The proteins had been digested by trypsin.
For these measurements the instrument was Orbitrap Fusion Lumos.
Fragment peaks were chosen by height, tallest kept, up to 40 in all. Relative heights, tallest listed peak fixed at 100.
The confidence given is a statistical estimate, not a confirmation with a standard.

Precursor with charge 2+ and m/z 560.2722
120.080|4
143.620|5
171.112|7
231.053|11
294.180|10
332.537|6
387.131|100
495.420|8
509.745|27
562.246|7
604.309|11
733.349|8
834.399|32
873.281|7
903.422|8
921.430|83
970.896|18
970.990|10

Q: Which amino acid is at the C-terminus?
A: K = lysine.

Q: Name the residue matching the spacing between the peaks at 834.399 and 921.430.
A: Gap 87.031: serine (S), residue mass 87.032.

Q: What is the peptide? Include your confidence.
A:
#1 TPSTEFYFK (almost certain, 99%)

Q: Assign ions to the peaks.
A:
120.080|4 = imm(F)
143.620|5 = ?
171.112|7 = a2
231.053|11 = ?
294.180|10 = y2
332.537|6 = ?
387.131|100 = ?
495.420|8 = ?
509.745|27 = y8^2
562.246|7 = int(PSTEF)
604.309|11 = y4
733.349|8 = y5
834.399|32 = y6
873.281|7 = ?
903.422|8 = y7-H2O
921.430|83 = y7
970.896|18 = ?
970.990|10 = ?

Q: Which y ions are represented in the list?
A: y2, y4, y5, y6, y7 and y8.

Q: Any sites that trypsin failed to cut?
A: No.

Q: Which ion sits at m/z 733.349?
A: The peak at m/z 733.349 belongs to y5, i.e. the last 5 residues (EFYFK), charge 1+.